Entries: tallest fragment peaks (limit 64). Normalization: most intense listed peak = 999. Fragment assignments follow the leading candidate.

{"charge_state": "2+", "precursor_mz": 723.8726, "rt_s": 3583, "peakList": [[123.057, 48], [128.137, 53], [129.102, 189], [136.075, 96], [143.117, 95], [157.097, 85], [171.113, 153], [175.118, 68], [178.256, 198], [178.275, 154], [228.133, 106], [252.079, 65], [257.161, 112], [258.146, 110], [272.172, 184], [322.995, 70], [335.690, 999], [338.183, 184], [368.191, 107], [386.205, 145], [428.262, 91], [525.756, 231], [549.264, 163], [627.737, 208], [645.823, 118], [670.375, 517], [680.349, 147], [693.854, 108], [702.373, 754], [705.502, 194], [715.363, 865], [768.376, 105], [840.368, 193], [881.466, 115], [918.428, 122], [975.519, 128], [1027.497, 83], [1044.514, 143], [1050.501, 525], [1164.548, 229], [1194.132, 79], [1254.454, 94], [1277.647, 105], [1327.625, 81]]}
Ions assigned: 129.102 = a(1)+; 136.075 = Y immonium; 157.097 = b(1)+; 175.118 = y(1)+; 258.146 = b(2)+; 272.172 = y(2)+; 335.690 = y(6)++; 368.191 = b(3)-H2O+; 386.205 = b(3)+; 549.264 = b(4)+; 645.823 = y(11)++; 670.375 = y(6)+; 715.363 = precursor-NH3++; 768.376 = y(7)-NH3+; 881.466 = y(8)-NH3+; 1044.514 = y(9)-NH3+
Suggested sequence: (carb)-LTQYIDGQGRPR (0.90)
Modifications: carbamylation on the N-terminus
Chemical formula: C61H99N21O20
Mass error: -4.8 ppm
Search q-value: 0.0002
Measured neutral mass: 1445.731 Da
Order not fixed by the main ion series: I5-D6, G7-R10

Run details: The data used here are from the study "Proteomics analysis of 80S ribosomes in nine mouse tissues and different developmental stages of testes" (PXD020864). Biological source: Mus musculus. Conditions of this sample: material: brain; time: adult; extract: 80S ribosome (monosome) proteins. Proteolysis: trypsin. The measurements used Orbitrap Fusion Lumos as the mass spectrometer and HCD for fragmentation.